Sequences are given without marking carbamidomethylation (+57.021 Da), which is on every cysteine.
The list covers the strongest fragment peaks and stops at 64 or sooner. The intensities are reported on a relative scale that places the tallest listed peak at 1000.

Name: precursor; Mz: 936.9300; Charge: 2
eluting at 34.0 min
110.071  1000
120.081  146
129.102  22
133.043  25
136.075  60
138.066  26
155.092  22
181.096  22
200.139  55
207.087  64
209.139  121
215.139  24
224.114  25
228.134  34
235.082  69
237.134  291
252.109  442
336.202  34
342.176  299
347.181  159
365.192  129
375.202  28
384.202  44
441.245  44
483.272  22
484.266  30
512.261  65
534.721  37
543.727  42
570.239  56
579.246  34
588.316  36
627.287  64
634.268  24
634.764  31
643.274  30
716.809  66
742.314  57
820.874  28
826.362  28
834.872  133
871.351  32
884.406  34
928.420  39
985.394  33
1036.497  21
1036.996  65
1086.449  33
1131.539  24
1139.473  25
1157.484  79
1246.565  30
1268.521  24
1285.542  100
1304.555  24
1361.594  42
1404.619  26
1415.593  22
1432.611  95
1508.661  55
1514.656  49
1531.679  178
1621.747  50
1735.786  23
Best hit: HNLFDDENTAQFVHVS
Est. probability: 99%
PTMs: none
Formula: C82H117N23O28
Calculated monoisotopic mass: 1871.8438 Da
Mass error: +0.9 ppm
From protein: Kallikrein-1 (KLK1, P06870)
Protein's organism: Homo sapiens
Precursor neutral mass: 1871.845 Da
Residues whose order the peaks leave open: none
Explained peaks:
imm(H)	110.071
imm(F)	120.081
NL-CO internal	200.139
VH-CO internal	209.139
a2	224.114
NL internal	228.134
b2-NH3	235.082
VH internal	237.134
b2	252.109
VHV internal	336.202
y3	342.176
b3-H2O	347.181
b3	365.192
NLF internal	375.202
FVH internal	384.202
y4	441.245
FVHV internal	483.272
a4	484.266
b4	512.261
b9-H2O 2+	534.721
b9 2+	543.727
b10-H2O 2+	570.239
b10 2+	579.246
y5	588.316
b5	627.287
b11-H2O 2+	634.268
b11-NH3 2+	634.764
b11 2+	643.274
b12 2+	716.809
b6	742.314
b14-NH3 2+	826.362
b14 2+	834.872
b7	871.351
b15 2+	884.406
prec-NH3 2+	928.420
b8	985.394
b9	1086.449
y10	1131.539
b10-H2O	1139.473
b10	1157.484
y11	1246.565
b11-NH3	1268.521
b11	1285.542
y12	1361.594
a12	1404.619
b12-NH3	1415.593
b12	1432.611
y13	1508.661
b13-NH3	1514.656
b13	1531.679
y14	1621.747
y15	1735.786

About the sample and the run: Origin (species): Homo sapiens. Recorded for this sample: material: urine; clinical group: healthy; extract: protein fraction (ultrafiltration retentate, digested); fraction: fraction 6; method: LC-MS/MS, Q Exactive. For these spectra the fragmentation method was HCD.